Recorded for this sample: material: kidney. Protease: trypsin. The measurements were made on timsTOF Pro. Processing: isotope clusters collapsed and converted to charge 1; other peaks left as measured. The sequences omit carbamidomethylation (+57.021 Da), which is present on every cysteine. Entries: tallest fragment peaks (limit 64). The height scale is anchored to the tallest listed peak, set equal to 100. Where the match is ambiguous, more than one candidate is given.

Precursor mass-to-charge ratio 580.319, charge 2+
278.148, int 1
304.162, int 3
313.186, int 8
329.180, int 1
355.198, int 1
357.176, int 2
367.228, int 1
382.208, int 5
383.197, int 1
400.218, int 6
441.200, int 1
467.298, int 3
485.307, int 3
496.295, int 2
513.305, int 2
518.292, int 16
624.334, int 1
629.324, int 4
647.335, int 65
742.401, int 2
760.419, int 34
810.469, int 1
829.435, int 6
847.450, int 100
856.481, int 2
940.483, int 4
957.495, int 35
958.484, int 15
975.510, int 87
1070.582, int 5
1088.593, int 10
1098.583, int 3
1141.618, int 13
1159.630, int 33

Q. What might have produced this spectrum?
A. {"ALQSIEK[+86.0368]ER": "90%"}

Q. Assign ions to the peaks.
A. y2 304.162, y3 518.292, y4 647.335, y5 760.419, y6 847.450, y7 975.510, y8 1088.593, b3 313.186, b4 400.218, b5 513.305, b7 856.481, y4-H2O 629.324, y5-H2O 742.401, y6-H2O 829.435, y7-H2O 957.495, y7-NH3 958.484, y8-H2O 1070.582, b4-H2O 382.208, b6-H2O 624.334, a5 485.307, precursor 1159.630, int. LQS 329.180

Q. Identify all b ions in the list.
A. b3, b4, b5 and b7.